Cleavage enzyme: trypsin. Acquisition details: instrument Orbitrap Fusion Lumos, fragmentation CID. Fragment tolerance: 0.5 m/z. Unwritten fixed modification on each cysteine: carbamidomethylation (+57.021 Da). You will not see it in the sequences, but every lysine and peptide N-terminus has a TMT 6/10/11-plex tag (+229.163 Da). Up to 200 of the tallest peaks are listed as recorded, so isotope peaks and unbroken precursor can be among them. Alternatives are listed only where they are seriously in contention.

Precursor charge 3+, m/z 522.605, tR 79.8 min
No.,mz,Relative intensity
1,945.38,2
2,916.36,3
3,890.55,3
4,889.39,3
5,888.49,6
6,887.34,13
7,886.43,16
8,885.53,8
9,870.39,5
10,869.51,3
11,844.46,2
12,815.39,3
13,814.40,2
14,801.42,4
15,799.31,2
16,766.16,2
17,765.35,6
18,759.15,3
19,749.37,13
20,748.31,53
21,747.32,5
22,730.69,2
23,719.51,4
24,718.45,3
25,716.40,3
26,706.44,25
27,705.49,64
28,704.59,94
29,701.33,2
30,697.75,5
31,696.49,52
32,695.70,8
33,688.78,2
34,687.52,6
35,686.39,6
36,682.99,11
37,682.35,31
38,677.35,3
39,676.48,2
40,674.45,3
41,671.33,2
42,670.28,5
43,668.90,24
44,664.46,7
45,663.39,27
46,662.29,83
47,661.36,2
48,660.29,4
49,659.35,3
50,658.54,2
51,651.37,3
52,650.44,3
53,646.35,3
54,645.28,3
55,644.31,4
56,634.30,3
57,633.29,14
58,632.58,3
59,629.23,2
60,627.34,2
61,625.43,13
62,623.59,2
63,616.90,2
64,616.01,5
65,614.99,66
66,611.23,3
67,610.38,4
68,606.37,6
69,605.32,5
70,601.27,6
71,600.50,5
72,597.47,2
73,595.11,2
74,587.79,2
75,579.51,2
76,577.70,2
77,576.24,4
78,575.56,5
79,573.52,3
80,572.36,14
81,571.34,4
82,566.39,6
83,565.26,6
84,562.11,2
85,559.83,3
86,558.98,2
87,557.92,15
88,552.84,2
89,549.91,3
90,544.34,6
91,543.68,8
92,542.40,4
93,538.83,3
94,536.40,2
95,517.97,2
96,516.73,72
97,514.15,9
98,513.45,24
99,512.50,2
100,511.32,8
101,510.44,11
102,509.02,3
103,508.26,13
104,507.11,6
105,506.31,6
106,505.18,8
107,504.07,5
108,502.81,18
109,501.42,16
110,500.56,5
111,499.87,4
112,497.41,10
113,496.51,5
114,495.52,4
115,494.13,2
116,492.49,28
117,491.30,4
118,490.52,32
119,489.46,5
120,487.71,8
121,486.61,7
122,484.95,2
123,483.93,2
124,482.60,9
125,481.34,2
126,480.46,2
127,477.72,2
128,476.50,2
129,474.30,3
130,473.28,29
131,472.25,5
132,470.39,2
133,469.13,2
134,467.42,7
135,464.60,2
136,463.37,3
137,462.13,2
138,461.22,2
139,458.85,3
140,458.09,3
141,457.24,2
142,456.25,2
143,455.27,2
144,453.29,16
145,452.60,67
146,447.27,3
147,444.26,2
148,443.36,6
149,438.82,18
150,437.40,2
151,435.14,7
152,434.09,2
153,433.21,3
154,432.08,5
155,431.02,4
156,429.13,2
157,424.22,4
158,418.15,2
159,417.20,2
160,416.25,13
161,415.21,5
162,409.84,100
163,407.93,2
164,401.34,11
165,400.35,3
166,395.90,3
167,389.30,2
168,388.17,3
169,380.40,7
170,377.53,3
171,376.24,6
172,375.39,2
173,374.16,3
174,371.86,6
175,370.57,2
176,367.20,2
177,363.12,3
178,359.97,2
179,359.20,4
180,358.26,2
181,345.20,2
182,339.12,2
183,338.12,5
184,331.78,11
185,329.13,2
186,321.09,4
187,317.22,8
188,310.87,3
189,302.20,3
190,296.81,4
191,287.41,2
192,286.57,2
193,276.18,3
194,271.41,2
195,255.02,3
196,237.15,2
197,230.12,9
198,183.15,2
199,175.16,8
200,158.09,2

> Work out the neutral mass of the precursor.
Computed: 1564.793 Da. Method: (m/z − 1.00728) × 3.

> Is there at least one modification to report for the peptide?
No, none to report.

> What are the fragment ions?
175.16: y1 | 317.22: b1 | 331.78: y5^2 | 338.12: y2 | 409.84: y6^2 | 416.25: b2 | 417.20: b2+i | 452.60: b6^2 | 473.28: b3 | 474.30: b3+i | 501.42: b7^2 | 516.73: precursor-H2O^3 | 557.92: b8^2 | 565.26: y4 | 614.99: b9^2 | 625.43: y10^2 | 633.29: b4 | 634.30: b4+i | 662.29: y5 | 663.39: y5+i | 696.49: b10^2 | 748.31: b5 | 749.37: b5+i | 886.43: b6-H2O

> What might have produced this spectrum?
1) SVGCDRPINYR: 99%

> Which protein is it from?
15-oxoprostaglandin 13-reductase (Ptgr3, D4A264), residues 215 to 225.